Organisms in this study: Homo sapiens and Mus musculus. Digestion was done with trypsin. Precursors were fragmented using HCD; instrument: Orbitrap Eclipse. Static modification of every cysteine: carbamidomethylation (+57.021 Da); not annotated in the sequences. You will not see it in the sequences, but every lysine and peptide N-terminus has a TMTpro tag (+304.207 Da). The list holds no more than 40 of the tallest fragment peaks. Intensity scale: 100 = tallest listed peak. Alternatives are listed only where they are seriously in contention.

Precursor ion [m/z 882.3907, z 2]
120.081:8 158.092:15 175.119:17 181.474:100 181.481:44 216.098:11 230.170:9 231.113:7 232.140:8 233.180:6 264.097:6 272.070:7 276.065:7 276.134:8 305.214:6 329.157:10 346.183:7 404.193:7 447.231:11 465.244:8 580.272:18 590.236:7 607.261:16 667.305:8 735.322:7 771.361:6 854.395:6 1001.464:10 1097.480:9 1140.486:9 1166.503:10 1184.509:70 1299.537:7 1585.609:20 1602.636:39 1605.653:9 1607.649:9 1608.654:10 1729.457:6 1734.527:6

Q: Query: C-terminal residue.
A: Residue: arginine (R).

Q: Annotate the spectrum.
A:
120.081,immonium F
158.092,y(1)-NH3+
175.119,y(1)+
216.098,internal SQ
232.140,y(2)+
276.134,internal QF
305.214,cleaved tag
329.157,y(3)-NH3+
346.183,y(3)+
404.193,internal QFQ
447.231,y(4)+
465.244,b(1)+
580.272,b(2)+
590.236,y(5)-NH3+
607.261,y(5)+
667.305,b(3)+
735.322,y(6)+
1097.480,y(9)+
1140.486,b(7)-NH3+
1166.503,y(10)-H2O+
1184.509,y(10)+
1299.537,y(11)+

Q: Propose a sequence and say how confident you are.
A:
  CDSSQFQCTNGR - 0.99

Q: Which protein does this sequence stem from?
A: Very low-density lipoprotein receptor (Vldlr, P98156, Mus musculus), residues 33 to 44.

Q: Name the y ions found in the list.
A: y1, y2, y3, y4, y5, y6, y9, y10 and y11.

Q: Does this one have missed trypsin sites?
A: Zero.

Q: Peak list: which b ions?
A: b1, b2 and b3.